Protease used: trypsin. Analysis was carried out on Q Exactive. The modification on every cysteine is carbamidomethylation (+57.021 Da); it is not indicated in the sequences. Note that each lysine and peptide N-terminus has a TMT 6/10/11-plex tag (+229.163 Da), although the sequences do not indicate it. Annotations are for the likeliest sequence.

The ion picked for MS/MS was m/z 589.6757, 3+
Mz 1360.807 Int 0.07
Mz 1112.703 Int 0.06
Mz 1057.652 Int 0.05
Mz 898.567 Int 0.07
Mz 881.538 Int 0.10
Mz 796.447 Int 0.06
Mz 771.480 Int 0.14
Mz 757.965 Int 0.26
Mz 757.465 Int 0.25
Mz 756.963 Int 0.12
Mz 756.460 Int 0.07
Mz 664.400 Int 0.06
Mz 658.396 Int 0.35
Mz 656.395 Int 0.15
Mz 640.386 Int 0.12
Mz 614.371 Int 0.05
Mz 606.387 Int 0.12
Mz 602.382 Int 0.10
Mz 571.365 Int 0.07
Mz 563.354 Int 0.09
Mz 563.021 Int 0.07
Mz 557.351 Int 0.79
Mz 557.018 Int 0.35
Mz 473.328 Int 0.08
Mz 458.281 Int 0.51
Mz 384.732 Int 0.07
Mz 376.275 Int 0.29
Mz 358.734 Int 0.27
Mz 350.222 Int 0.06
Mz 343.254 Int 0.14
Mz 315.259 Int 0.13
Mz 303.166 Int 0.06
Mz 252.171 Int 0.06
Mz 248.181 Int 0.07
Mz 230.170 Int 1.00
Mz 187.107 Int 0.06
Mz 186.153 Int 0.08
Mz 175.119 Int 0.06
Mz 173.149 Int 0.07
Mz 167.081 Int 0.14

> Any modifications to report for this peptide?
Yes, this peptide has phosphorylation on S7.

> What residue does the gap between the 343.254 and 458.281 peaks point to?
The gap is 115.027, which matches aspartate (D), residue mass 115.027.

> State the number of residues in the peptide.
The peptide has 11 residues.

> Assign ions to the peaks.
m/z 376.28: y(1) +K
m/z 358.73: y(4)^2 +PSR
m/z 343.25: b(1) +L
m/z 458.28: b(2) +D
m/z 557.35: b(3) +V
m/z 658.40: b(4) +T
m/z 771.48: b(5) +I
m/z 602.38: y(3)-NH3
m/z 350.22: y(4)-NH3^2
m/z 898.57: y(6)-H3PO4
m/z 1112.70: y(8)-H3PO4
m/z 606.39: y(9)-H3PO4^2
m/z 640.39: b(4)-H2O
m/z 315.26: a(1)
m/z 557.02: prec-H3PO4^3
m/z 230.17: whole tag

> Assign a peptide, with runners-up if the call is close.
LDVTILS(+79.97)PSRK [high, 99%]

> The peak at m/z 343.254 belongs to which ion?
The peak at m/z 343.254 is assigned to b(1), which represents the first residue (L), charge 1+.